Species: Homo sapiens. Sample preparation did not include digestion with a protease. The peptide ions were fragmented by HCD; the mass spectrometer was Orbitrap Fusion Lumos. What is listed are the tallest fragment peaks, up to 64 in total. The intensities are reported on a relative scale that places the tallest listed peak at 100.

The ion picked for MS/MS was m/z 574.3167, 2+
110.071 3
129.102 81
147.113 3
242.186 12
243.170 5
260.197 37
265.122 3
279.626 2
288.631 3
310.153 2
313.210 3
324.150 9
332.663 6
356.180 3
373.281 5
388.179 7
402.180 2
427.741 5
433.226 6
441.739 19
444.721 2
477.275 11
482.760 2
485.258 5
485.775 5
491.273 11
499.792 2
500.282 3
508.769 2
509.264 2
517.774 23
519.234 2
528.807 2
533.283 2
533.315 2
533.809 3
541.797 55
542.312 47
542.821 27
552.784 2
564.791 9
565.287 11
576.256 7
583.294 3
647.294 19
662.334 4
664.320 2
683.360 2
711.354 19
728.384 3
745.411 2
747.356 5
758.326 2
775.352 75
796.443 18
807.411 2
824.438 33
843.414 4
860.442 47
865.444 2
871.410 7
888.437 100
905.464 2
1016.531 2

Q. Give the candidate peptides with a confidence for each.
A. RQM(+15.99)SGAQIKI
Probability correct: 99%

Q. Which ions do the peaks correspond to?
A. y2-H2O = 242.186, y2-NH3 = 243.170, y2 = 260.197, b5-H2O++ = 279.626, b5++ = 288.631, b6++ = 324.150, y3 = 373.281, b7++ = 388.179, b8++ = 444.721, b9++ = 508.769, b4 = 519.234, b5 = 576.256, b6-CH4SO = 583.294, b6 = 647.294, b7-CH4SO = 711.354, a7 = 747.356, b7-NH3 = 758.326, b7 = 775.352, b8-CH4SO = 824.438, a8 = 860.442, b8-NH3 = 871.410, b8 = 888.437, b9 = 1016.531

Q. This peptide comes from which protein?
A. Poly(rC)-binding protein 1 (PCBP1, Q15365), residues 306 to 315; it is shared, with other genes numbering 2.